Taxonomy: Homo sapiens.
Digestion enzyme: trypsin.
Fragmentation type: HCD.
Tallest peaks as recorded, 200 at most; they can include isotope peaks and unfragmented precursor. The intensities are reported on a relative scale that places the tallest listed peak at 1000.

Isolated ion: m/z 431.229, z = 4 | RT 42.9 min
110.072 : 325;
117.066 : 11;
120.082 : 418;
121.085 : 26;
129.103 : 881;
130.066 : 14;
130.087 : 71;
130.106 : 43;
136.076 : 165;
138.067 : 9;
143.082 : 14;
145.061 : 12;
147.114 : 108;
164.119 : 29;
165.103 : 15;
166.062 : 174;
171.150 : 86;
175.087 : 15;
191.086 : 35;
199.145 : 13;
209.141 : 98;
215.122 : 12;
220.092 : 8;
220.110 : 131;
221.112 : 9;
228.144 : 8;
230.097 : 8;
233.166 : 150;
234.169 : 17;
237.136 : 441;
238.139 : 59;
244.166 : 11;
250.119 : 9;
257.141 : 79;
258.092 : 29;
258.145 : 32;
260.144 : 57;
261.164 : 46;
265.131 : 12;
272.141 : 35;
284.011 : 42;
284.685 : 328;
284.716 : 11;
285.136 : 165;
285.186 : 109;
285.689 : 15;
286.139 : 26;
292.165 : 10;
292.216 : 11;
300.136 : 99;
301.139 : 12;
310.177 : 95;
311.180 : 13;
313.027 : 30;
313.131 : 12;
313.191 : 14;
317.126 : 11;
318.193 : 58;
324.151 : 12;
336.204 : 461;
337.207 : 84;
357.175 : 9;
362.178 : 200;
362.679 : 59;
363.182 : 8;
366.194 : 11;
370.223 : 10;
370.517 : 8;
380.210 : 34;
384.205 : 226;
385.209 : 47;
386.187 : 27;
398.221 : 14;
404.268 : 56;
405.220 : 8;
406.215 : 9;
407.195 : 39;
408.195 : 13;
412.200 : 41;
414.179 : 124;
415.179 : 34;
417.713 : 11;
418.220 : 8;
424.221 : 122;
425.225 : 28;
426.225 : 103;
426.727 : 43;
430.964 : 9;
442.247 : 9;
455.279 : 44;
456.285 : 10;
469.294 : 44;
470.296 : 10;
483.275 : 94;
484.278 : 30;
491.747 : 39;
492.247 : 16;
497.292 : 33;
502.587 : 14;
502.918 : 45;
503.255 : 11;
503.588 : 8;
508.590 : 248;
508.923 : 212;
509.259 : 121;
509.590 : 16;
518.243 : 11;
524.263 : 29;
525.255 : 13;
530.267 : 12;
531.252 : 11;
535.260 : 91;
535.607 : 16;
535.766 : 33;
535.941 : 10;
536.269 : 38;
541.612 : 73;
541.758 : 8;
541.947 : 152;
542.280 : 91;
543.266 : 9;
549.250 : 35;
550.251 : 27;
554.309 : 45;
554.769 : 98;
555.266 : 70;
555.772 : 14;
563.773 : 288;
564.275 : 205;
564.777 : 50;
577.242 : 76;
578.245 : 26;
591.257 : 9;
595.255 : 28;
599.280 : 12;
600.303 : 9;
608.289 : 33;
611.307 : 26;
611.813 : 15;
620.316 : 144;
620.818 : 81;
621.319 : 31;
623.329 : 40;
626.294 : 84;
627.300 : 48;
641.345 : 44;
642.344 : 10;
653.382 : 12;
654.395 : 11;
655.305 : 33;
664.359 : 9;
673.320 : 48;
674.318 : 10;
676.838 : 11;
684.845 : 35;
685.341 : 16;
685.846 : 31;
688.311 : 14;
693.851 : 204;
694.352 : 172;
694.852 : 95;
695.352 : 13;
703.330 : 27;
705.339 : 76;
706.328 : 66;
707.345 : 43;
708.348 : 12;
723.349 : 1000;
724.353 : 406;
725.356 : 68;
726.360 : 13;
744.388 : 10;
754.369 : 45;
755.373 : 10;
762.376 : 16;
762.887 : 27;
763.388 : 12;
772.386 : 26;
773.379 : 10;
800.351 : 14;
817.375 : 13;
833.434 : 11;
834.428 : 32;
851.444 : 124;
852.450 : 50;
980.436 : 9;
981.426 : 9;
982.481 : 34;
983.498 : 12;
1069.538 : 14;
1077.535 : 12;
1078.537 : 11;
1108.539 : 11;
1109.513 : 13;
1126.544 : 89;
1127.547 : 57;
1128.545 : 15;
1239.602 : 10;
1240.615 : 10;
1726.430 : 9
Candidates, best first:
#1 VVHFLGSMKPW(ox)NYK (confidence 0.99)
Monoisotopic mass: 1720.8759 Da; Explained intensity: 77%; Bonds covered: 13 of 13; From protein: Glycogenin-2 (GYG2, O15488); Measured neutral mass: 1720.887 Da
Matched peaks: y5 723.349, y1-H2O 129.103, b3 336.204, internal VH 237.136, imm(F) 120.082, y5 isotope 724.353, imm(H) 110.072, y9++ 563.773, y12+++ 508.590, internal VHF 384.205, y12+++ isotope 508.923, y9++ isotope 564.275, y11++ 693.851, y5++ 362.178, y11++ isotope 694.352, imm(Y) 136.076, internal HF 285.136, y10++ 620.316, y6 851.444, internal PW(ox)N 414.179, y3 424.221, y12+++ 2nd isotope 509.259, y1 147.114, y6++ 426.225, internal PW(ox) 300.136, internal VH-CO 209.141, y9-H2O++ 554.769, y2 310.177, y11++ 2nd isotope 694.852, b4 483.275, y8++ 535.260, y9 1126.544, a2 171.150, b3 isotope 337.207, y4 626.294, y10++ isotope 620.818, internal HF-CO 257.141, internal PW(ox)NY 577.242, y13+++ 541.612, y1-NH3 130.087, y9-H2O++ isotope 555.266, y5 2nd isotope 725.356, y5-NH3 706.328, internal VH isotope 238.139, y5++ isotope 362.679, b3-H2O 318.193, y9 isotope 1127.547, internal MK 260.144, y6 isotope 852.450, y9++ 2nd isotope 564.777, y4 isotope 627.300, internal VHF isotope 385.209, a4 455.279, y6++ isotope 426.727, y1-H2O isotope 130.106, y3-NH3 407.195, y7++ 491.747, y8++ 2nd isotope 536.269, internal PW(ox)-CO 272.141, y11-H2O++ 684.845, internal PW(ox)N isotope 415.179, y7 982.481, y4-H2O 608.289, y8++ isotope 535.766, internal VHFL 497.292, internal LGS 258.145, y10++ 2nd isotope 621.319, b4 isotope 484.278, y3 isotope 425.225, imm(F) isotope 121.085, y10-H2O++ 611.307, internal HF isotope 286.139, internal PW(ox)NY isotope 578.245, y12+++ 3rd isotope 509.590, y12++ 762.376, y7++ isotope 492.247, y11-H2O++ isotope 685.341, y10-H2O++ isotope 611.813, y9 2nd isotope 1128.545, internal HFL 398.221, y9-H2O++ 2nd isotope 555.772, b2 199.145, y9-NH3 1109.513, y11++ 3rd isotope 695.352, y2 isotope 311.180, y5 3rd isotope 726.360, y3-NH3 isotope 408.195, b6 653.382, internal PW(ox) isotope 301.139, internal GS 145.061, y9-H2O 1108.539, internal GS-CO 117.066, y6-NH3++ 417.713, internal W(ox)N 317.126, a4 isotope 456.285, y2-H2O 292.165, y8+++ 357.175, y5++ 2nd isotope 363.182